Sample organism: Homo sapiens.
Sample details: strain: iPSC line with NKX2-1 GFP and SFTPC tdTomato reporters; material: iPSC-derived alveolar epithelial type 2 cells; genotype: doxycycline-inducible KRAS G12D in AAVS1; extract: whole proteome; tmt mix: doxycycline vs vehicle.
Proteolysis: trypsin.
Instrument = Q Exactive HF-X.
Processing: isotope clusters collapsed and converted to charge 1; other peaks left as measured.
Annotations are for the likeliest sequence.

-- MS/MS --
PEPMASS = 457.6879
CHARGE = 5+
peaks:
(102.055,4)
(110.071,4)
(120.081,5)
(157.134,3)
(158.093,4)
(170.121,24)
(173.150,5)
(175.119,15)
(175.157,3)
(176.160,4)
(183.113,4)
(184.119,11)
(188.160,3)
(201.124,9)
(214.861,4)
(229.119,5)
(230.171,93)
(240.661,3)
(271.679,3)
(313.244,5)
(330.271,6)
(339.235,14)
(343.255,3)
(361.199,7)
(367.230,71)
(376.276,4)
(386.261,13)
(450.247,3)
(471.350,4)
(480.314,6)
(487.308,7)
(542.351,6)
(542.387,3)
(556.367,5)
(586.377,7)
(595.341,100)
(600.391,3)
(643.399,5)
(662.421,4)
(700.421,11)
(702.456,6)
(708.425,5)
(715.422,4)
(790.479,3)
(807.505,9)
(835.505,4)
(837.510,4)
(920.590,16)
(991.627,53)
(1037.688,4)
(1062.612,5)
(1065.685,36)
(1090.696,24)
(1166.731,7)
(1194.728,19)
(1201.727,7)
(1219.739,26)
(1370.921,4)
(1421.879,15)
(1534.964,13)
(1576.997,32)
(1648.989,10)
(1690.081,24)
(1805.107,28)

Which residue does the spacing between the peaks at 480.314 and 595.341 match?
Observed 115.027, residue mass 115.027, matched to aspartate (D).

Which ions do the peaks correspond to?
{"102.055": "imm(E)", "110.071": "imm(H)", "120.081": "imm(F)", "158.093": "y1-NH3", "175.119": "y1", "184.119": "b1(2+)", "201.124": "int. LD-CO", "229.119": "int. LD", "230.171": "cleaved tag", "240.661": "b2(2+)", "339.235": "a1", "367.230": "b1", "450.247": "y3", "471.350": "int. LK(tmt)", "480.314": "b2", "487.308": "int. K(tmt)E", "542.387": "int. AIK(tmt)", "586.377": "int. DLK(tmt)", "595.341": "b3", "600.391": "int. LK(tmt)E", "708.425": "b4", "715.422": "int. DLK(tmt)E", "790.479": "y4-NH3", "807.505": "y4", "920.590": "y5", "991.627": "y6", "1037.688": "a5", "1065.685": "b5", "1090.696": "y7", "1166.731": "a6", "1194.728": "b6", "1201.727": "y8-H2O", "1219.739": "y8", "1576.997": "y9", "1690.081": "y10", "1805.107": "y11"}

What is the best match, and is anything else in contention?
(tmt)-HLDLK(tmt)EVAIK(tmt)QFR (99%)

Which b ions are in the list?
b1, b2, b3, b4, b5 and b6.

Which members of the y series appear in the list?
y1, y3, y4, y5, y6, y7, y8, y9, y10 and y11.

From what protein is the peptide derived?
Atlastin-2 (ATL2, Q8NHH9), residues 418 to 430.

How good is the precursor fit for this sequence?
Against the calculated m/z of 457.6880, the error is -0.2 ppm.